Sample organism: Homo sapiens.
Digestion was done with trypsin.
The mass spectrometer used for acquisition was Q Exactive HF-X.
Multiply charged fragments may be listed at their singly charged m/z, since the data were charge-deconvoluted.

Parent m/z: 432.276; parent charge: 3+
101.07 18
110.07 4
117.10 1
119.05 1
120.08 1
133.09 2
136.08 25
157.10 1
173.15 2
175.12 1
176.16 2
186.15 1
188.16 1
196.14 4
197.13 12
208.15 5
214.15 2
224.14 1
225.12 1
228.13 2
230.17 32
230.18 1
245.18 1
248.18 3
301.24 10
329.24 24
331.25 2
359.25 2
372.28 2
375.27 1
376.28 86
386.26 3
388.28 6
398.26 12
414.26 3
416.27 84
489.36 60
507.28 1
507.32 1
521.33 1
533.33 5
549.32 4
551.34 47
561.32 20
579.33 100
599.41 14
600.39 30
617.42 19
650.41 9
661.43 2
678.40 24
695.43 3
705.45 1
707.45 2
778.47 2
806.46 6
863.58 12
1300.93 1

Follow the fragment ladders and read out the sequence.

A precursor at m/z 432.276 with charge 3+ means a neutral mass of 1293.806 Da.

Here is the y series, read from the C-terminus and starting from water plus a proton (19.018):
y1 376.28: +357.26 = K(+229.16)
y2 489.36: +113.08 = L/I
y3 617.42: +128.06 = Q
Step from the final y ion to the whole peptide (MH+): 677.39 = a gap (residues unknown)

From the N-terminus, the b series, with one proton (1.007) as its origin:
b1 329.24: +328.23 = V with the terminal +229.16
b2 416.27: +87.03 = S
b3 579.33: +163.06 = Y
b4 678.40: +99.07 = V
b5 806.46: +128.06 = Q
Step from the last b ion to MH+ less water: 470.34 = a gap, perhaps K(+229.16) + L/I

The spectrum matches [TMT6plex]-VSYVQLK[TMT6plex], whose calculated mass is 1293.806 Da. Note that the steps do not separate L from I.

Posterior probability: 99%
Peak annotations:
579.33 → b_3+
376.28 → y_1+
416.27 → b_2+
489.36 → y_2+
551.34 → a_3+
230.17 → cleaved tag
600.39 → y_3-NH3+
136.08 → immonium Y
329.24 → b_1+
678.40 → b_4+
561.32 → b_3-H2O+
617.42 → y_3+
101.07 → immonium Q
599.41 → y_3-H2O+
398.26 → b_2-H2O+
301.24 → a_1+
650.41 → a_4+
388.28 → a_2+
806.46 → b_5+
359.25 → y_1-NH3+
228.13 → VQ internal
778.47 → a_5+
245.18 → y_2++